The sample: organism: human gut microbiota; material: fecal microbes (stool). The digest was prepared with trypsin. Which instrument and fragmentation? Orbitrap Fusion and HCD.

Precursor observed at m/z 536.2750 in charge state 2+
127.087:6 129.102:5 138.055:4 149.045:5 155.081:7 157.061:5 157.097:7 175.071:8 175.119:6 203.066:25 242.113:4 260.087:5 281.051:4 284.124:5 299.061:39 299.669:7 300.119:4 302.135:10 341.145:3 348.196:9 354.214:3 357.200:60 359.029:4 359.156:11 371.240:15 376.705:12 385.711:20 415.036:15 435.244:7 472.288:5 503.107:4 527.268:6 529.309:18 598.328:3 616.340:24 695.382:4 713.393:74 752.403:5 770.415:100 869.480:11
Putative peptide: SDVGPSGTPVR, probability 99%
Molecular formula: C44H74N14O17; Precursor error: -0.2 ppm; Intensity explained: 84%; Bond coverage: 8 of 10; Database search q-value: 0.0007; Specificity: one end was not made by the enzyme; Order taken from the database: S1-D2, P9-V10
Labelled peaks: 175.119 y1, 371.240 y3, 472.288 y4, 529.309 y5, 616.340 y6, 713.393 y7, 357.200 y7²⁺, 770.415 y8, 385.711 y8²⁺, 869.480 y9, 435.244 y9²⁺, 203.066 b2, 302.135 b3, 359.156 b4, 354.214 y3-NH3, 598.328 y6-H2O, 299.669 y6-H2O²⁺, 695.382 y7-H2O, 348.196 y7-H2O²⁺, 752.403 y8-H2O, 376.705 y8-H2O²⁺, 284.124 b3-H2O, 341.145 b4-H2O, 175.071 a2, 527.268 p-H2O²⁺, 127.087 int. GP-CO, 129.102 int. VG-CO, 155.081 int. GP, 157.097 int. VG, 242.113 int. GPS